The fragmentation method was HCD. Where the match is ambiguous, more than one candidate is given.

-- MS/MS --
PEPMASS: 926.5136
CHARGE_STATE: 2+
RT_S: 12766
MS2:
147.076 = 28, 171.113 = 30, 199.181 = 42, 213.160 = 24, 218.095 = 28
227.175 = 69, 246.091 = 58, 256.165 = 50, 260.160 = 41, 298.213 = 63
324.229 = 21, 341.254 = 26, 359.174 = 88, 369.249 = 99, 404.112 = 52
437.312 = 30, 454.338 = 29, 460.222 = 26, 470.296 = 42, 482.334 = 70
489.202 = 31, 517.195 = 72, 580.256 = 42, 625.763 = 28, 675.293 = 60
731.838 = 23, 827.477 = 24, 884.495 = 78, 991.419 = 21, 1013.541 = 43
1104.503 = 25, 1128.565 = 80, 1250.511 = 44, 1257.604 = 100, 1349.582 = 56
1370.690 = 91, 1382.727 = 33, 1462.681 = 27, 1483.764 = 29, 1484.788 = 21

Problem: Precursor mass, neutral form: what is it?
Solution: 1851.013 Da; that is (m/z − 1.00728) times 2.

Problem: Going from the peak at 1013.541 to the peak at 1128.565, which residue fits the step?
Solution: Subtraction gives 115.024, which matches the residue mass of aspartate (D) (115.027).

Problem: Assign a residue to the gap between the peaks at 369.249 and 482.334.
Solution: Taking the difference yields 113.085, in agreement with leucine or isoleucine (L/I), residue mass 113.084.

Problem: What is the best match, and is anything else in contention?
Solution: LLAALLEDEGGSGRPLLQ
Confidence in the match: 99%
Close rivals: none

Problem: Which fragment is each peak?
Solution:
- y12, 1257.604
- b4, 369.249
- y13, 1370.690
- y11, 1128.565
- y9, 884.495
- b5, 482.334
- b2, 227.175
- b3, 298.213
- internal LAA, 256.165
- y10, 1013.541
- a2, 199.181
- y4, 470.296
- y2, 260.160
- b14, 1382.727
- y14, 1483.764
- a5, 454.338
- y1, 147.076
- a4, 341.254
- y8, 827.477
- internal PLL, 324.229

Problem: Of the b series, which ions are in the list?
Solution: b2, b3, b4, b5 and b14.